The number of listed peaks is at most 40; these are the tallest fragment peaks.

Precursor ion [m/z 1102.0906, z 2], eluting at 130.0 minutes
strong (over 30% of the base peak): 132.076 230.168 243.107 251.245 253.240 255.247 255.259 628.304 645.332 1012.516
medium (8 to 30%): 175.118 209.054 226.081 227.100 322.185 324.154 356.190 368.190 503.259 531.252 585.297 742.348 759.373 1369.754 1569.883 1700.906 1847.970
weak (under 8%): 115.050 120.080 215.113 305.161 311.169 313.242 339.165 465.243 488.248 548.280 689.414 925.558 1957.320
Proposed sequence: NQIFMSLK[+229.1629]PGVNPPEFR
Estimated confidence: firm
PTMs: a TMT 6/10/11-plex tag on K8 | Share of listed intensity explained: 61% | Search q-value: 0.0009 | Protein match: Vitellogenin (MGAL_10B083961, A0A8B6F3S5) | Protein positions: 1094-1110 | Species: Mytilus galloprovincialis | Residues the ladder does not order: N1-Q2, S6-K8, P9-V11, P14-E15
Peak annotations: b2 at 243.107, y9 at 1012.516, cleaved tag at 230.168, y5 at 645.332, y5-NH3 at 628.304, b3 at 356.190, y2 at 322.185, b2-NH3 at 226.081, y12 at 1569.883, y1 at 175.118, y13 at 1700.906, y4-NH3 at 531.252, y6-NH3 at 742.348, PE internal at 227.100, b4 at 503.259, PGVN internal at 368.190, y6 at 759.373, PPE internal at 324.154, y2-NH3 at 305.161, F immonium at 120.080, b3-NH3 at 339.165, MSLK[+229.1629] internal at 689.414, VNP internal at 311.169, a2 at 215.113, y4 at 548.280, PGVNP internal at 465.243

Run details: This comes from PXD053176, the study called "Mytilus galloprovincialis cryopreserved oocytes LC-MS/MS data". Organism: Mytilus galloprovincialis. Sample details: material: oocytes; multiplexed conditions: seawater control, DMSO 1.5 M, ethylene glycol 1.5 M, each cryoprotectant with flash freezing or monitored slow freezing; fraction: 7. The enzyme used for digestion was trypsin. Note that the instrument was LTQ Orbitrap Elite.